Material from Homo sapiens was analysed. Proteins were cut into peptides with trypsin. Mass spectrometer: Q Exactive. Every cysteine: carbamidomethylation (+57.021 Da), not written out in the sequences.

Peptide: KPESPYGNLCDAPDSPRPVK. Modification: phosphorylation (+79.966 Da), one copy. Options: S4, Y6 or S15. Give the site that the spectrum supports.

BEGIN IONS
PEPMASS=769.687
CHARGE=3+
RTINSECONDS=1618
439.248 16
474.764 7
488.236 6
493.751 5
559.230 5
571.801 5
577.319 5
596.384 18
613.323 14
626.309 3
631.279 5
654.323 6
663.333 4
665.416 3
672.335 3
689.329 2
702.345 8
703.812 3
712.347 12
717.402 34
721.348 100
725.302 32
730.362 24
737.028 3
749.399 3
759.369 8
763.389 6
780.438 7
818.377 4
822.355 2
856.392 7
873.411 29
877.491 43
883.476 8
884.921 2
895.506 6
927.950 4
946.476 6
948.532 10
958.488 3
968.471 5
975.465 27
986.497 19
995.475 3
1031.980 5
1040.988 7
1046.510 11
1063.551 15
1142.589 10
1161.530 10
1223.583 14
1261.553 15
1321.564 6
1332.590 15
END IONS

The answer is S15, corresponding to KPESPYGNLCDAPDS(+79.97)PRPVK. Looking at b8 at 873.411, y8 at 975.465 and b9 at 986.497, the match is with S15, not with Y6. b8 at 873.411, y8 at 975.465 and b9 at 986.497 can be explained by S15 but not by S4.

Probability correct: 99%
Peak labels:
ion	m/z
y5	596.384
y6	763.389
y8	975.465
y8(2+)	488.236
y9	1046.510
y10	1161.530
y11	1321.564
b6	702.345
b7	759.369
b8	873.411
b9	986.497
b9(2+)	493.751
b11	1261.553
b11(2+)	631.279
b12	1332.590
y6-H3PO4	665.416
y7-H3PO4	780.438
y8-H3PO4	877.491
y8-H3PO4(2+)	439.248
y9-H3PO4	948.532
y9-H3PO4(2+)	474.764
y10-H3PO4	1063.551
y11-H3PO4	1223.583
y17-H3PO4(2+)	927.950
y19-H3PO4(2+)	1040.988
b8-NH3	856.392
b19-H3PO4(2+)	1031.980
prec-H3PO4(3+)	737.028